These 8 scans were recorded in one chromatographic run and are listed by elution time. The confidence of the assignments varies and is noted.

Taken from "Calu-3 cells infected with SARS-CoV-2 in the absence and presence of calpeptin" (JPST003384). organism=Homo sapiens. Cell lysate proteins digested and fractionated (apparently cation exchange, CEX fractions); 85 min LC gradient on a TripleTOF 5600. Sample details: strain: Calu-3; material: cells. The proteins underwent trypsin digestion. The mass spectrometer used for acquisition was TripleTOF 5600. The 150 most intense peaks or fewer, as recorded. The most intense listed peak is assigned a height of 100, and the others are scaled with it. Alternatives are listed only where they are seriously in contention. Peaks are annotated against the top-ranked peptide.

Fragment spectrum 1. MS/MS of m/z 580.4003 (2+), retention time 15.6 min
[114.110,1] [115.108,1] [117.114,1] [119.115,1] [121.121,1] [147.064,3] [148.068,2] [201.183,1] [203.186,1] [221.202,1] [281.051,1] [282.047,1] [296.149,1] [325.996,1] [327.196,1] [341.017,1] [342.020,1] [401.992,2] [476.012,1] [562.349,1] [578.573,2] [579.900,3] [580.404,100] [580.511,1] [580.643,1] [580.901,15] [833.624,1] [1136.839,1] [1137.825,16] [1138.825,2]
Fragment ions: no ion series assigned
Matches: no reliable match

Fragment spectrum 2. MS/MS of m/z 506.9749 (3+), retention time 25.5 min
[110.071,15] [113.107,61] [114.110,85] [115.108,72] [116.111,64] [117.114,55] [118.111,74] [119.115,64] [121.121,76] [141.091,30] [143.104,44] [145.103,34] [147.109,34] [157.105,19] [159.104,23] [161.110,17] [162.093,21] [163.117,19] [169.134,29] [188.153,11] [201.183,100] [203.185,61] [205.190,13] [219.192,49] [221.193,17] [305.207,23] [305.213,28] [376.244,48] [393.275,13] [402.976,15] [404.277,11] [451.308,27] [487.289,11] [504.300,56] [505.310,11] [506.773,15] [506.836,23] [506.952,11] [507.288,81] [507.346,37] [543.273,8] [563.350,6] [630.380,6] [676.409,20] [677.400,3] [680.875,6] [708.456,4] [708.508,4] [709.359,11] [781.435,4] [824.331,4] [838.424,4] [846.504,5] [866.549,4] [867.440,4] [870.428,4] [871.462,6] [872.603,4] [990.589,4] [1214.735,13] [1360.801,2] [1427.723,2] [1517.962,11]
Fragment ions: no ion series assigned
Matches: no reliable match

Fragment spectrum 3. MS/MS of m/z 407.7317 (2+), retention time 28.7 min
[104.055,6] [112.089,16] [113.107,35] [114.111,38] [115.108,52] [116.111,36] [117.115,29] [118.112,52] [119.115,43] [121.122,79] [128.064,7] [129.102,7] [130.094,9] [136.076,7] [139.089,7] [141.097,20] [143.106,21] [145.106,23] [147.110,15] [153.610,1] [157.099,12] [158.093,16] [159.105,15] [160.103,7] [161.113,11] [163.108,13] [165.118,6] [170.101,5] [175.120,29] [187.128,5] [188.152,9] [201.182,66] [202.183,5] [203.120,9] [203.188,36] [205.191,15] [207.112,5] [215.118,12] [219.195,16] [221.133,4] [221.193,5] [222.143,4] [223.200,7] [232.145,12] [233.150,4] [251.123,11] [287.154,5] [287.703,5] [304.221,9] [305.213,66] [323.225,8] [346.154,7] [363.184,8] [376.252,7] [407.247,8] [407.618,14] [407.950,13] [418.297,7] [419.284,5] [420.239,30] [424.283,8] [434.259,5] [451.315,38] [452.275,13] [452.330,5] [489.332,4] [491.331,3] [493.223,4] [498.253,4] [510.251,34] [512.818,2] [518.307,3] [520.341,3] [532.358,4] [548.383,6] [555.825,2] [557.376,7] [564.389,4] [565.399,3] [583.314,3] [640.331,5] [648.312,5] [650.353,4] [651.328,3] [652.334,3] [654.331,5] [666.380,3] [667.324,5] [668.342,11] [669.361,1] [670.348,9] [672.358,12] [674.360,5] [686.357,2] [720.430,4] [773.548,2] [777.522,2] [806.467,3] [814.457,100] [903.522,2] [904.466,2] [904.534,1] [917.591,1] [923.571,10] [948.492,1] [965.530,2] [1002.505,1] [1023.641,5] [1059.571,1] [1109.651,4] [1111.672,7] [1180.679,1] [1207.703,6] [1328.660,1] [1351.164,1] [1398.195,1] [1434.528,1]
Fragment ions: no ion series assigned
Matches: no peptide assigned

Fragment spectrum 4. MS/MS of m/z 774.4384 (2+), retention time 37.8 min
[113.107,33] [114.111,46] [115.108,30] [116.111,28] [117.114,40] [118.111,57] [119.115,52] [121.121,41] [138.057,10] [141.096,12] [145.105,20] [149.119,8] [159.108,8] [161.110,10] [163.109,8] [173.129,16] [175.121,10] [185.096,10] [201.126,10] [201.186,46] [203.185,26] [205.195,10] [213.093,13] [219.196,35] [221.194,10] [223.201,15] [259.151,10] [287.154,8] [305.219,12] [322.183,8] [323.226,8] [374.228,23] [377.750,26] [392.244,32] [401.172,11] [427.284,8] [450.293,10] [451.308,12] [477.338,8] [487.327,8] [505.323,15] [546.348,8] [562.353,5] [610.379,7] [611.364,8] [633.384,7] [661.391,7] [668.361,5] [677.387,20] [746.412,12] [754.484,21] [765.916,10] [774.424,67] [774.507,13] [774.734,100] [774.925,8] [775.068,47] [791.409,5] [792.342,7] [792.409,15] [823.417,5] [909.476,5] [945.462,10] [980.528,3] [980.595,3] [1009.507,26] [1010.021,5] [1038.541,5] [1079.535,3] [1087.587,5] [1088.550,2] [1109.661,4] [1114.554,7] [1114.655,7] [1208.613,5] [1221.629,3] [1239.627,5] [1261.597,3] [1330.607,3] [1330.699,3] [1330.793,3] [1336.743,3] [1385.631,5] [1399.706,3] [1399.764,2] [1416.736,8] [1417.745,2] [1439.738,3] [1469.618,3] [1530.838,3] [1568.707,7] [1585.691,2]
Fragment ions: no ion series assigned
Matches: none found

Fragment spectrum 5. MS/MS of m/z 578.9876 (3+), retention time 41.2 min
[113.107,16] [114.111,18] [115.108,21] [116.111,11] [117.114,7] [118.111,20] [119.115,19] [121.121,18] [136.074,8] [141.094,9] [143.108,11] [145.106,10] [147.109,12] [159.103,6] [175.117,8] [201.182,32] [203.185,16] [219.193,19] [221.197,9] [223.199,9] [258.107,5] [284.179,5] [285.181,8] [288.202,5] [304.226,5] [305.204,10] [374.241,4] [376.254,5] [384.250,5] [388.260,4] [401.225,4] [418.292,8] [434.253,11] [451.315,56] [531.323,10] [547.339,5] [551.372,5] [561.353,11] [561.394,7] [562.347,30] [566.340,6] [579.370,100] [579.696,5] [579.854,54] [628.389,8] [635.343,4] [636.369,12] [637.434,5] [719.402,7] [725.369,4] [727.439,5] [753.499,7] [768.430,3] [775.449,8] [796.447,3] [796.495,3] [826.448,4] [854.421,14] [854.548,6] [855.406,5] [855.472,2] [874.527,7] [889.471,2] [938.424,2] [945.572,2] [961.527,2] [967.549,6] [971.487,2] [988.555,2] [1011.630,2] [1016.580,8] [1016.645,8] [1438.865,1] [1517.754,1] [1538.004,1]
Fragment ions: no ion series assigned
Matches: unassigned

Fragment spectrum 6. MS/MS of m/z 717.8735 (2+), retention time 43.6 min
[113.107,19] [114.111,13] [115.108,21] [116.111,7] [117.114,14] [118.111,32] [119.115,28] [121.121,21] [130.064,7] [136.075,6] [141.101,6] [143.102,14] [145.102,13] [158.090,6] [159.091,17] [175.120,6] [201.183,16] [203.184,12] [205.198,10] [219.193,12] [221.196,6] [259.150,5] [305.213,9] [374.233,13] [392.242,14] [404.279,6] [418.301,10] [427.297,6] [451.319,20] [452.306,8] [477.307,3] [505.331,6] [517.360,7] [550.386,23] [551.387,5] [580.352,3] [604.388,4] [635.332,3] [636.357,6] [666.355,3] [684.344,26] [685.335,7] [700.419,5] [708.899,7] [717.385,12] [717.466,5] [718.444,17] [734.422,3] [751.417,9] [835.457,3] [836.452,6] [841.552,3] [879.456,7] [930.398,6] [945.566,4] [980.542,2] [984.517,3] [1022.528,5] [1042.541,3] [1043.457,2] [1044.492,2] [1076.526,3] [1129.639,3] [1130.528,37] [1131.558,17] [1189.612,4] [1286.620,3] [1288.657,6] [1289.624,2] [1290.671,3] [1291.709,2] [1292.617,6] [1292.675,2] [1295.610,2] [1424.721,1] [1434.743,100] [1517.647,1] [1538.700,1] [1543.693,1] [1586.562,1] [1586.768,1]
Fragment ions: 113.107 [reporter ion], 114.111 [reporter ion], 115.108 [reporter ion], 116.111 [reporter ion], 117.114 [reporter ion], 118.111 [reporter ion], 119.115 [reporter ion], 121.121 [reporter ion], 136.075 [imm Y], 158.090 [y1-NH3], 175.120 [y1], 305.213 [tag ion], 392.242 [b1], 505.331 [b2], 636.357 [b3], 684.344 [y5], 879.456 [b5], 930.398 [y7]
Matches: {"(itraq8)-SLMDQYFAR": "70%", "something unlisted": "30%"}

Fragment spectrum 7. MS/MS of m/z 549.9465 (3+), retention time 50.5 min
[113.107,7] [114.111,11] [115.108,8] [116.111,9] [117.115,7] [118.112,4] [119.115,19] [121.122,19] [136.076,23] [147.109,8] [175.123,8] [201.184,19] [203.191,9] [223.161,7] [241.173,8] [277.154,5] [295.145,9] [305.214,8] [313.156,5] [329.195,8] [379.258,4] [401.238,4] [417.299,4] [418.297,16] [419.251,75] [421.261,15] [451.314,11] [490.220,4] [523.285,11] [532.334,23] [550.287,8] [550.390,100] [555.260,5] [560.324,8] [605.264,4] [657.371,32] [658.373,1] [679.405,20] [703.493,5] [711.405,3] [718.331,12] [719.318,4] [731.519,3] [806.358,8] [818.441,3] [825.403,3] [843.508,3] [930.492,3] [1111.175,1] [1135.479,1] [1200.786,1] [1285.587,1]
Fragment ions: 113.107 [reporter ion], 114.111 [reporter ion], 115.108 [reporter ion], 116.111 [reporter ion], 117.115 [reporter ion], 118.112 [reporter ion], 119.115 [reporter ion], 121.122 [reporter ion], 136.076 [imm Y], 305.214 [tag ion], 418.297 [b1], 532.334 [b2], 560.324 [y6], 657.371 [y7], 658.373 [y7 13C], 679.405 [b3], 806.358 [y8], 1285.587 [b9-H2O]
Matches: {"(itraq8)-INFYC(mmts)PGSALGR": "90%"}
Mass error: -2.4 ppm; Share of listed intensity explained: 37%

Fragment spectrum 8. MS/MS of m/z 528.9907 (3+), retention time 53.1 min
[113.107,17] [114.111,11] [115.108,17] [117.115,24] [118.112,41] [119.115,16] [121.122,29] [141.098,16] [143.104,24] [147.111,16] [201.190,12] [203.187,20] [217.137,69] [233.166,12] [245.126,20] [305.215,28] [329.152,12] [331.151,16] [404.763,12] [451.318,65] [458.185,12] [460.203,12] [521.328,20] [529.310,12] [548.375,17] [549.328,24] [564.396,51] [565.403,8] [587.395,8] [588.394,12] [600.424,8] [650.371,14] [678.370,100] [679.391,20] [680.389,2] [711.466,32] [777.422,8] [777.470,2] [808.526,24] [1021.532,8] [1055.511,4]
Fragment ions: no ion series assigned
Matches: no peptide assigned